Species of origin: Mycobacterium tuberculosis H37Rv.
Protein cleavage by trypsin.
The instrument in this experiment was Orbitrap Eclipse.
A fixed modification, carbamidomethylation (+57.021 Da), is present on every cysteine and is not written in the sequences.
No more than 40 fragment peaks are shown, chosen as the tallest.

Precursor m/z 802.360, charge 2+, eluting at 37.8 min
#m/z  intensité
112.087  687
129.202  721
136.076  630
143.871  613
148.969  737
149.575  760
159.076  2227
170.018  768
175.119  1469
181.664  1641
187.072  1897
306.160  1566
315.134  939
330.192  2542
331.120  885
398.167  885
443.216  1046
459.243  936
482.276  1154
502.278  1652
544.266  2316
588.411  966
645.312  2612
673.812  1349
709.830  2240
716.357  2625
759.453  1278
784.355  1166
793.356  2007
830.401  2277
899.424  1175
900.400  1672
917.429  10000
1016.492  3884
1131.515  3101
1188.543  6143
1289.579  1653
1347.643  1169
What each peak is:
m/z 175.119: y(1)+ +R
m/z 306.160: y(2)+ +M
m/z 443.216: y(3)+ +H
m/z 544.266: y(4)+ +T
m/z 645.312: y(5)+ +T
m/z 716.357: y(6)+ +A
m/z 830.401: y(7)+ +N
m/z 917.429: y(8)+ +S
m/z 1016.492: y(9)+ +V
m/z 1131.515: y(10)+ +D
m/z 1188.543: y(11)+ +G
m/z 1289.579: y(12)+ +T
m/z 673.812: y(13)++ +G
m/z 187.072: b(2)+ +GE
m/z 315.134: b(4)+ +AG
m/z 899.424: y(8)-H2O+
m/z 900.400: y(8)-NH3+
m/z 398.167: b(5)-H2O+
m/z 159.076: a(2)+
m/z 793.356: p-H2O++
m/z 112.087: imm. R-NH3
Top candidate: GEAGTGDVSNATTHMR 99%
Modifications: none
Molecular formula: C62H102N22O26S
Backbone bonds with an ion: 14 of 15
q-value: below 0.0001
Protein match: Pyridoxal 5'-phosphate synthase subunit PdxS (pdxS, P9WII9)
Precursor neutral mass: 1602.705 Da
Residues the ladder does not order: G1-E2